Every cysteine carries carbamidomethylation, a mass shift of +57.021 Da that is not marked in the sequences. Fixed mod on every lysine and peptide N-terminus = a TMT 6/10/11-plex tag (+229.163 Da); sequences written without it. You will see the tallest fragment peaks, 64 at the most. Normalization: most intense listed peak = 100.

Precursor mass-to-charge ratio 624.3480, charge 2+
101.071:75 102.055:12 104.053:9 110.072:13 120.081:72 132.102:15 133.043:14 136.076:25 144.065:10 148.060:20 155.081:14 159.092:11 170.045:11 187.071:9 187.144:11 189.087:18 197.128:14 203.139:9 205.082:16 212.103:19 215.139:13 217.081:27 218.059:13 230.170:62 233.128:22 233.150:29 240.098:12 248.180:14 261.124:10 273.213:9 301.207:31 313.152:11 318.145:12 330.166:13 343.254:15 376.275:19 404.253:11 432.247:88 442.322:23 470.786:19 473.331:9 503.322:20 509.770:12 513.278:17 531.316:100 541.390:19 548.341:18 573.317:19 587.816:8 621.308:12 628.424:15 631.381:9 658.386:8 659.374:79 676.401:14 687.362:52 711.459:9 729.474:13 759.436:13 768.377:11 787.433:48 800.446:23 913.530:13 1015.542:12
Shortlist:
1. AMVQQLDTL - near certain
Formula: C51[13C]4H95N12[15N]O17S | Calculated mass: 1246.6794 Da | Mass error: +1.6 ppm | Intensity explained: 45% | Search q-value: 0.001 | Neutral mass: 1246.681 Da | Termini: one end was not made by the enzyme
Peaks accounted for:
| m/z | ion |
|---|---|
| 531.316 | b3 |
| 432.247 | b2 |
| 659.374 | b4 |
| 101.071 | immonium Q |
| 230.170 | cleaved tag |
| 787.433 | b5 |
| 301.207 | b1 |
| 233.150 | y2 |
| 503.322 | a3 |
| 132.102 | y1 |
| 215.139 | y2-H2O |
| 330.166 | y3-H2O |
| 759.436 | a5 |
| 1015.542 | b7 |
| 404.253 | a2 |
| 631.381 | a4 |
| 104.053 | immonium M |
| 273.213 | a1 |

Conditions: Organism: Bos taurus. The sample: material: serum. The peptides result from digestion with trypsin. These spectra were measured on Q Exactive.